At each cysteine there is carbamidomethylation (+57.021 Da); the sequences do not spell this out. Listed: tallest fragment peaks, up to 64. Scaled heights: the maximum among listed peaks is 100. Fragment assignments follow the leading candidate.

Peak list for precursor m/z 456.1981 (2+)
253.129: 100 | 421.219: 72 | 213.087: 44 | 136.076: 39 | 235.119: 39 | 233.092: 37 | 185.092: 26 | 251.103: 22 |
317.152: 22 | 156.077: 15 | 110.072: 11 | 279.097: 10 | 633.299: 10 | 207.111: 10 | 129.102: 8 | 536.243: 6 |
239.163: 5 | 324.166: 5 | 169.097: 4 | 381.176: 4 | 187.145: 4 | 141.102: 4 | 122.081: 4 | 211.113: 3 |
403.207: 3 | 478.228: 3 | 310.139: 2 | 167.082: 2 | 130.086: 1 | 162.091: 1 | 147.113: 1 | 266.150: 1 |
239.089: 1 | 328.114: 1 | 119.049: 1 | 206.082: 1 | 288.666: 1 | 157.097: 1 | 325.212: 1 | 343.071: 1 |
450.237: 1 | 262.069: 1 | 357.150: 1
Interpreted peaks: y1 = 156.077 | y2 = 253.129 | y3 = 324.166 | y4 = 421.219 | y4(2+) = 211.113 | y5 = 536.243 | y6 = 633.299 | y6(2+) = 317.152 | b2 = 279.097 | y2-H2O = 235.119 | y4-H2O = 403.207 | a2 = 251.103 | int(PA-CO) = 141.102 | int(PA) = 169.097 | int(DP-CO) = 185.092 | int(DP) = 213.087 | int(PAP) = 266.150 | int(PDP) = 310.139 | int(DPD) = 328.114 | int(PDPA) = 381.176 | int(PDPAP) = 478.228 | H immonium = 110.072 | Y immonium = 136.076
Interpretation: YDPDPAPH (99%)
Mods: none; Elemental formula: C41H54N10O14; Theoretical neutral mass: 910.3821 Da; Organism: Homo sapiens; Observed mass: 910.382 Da; Stretches of unproven order: Y1-D2

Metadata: The sample comes from Homo sapiens. MS/MS fragmentation: HCD.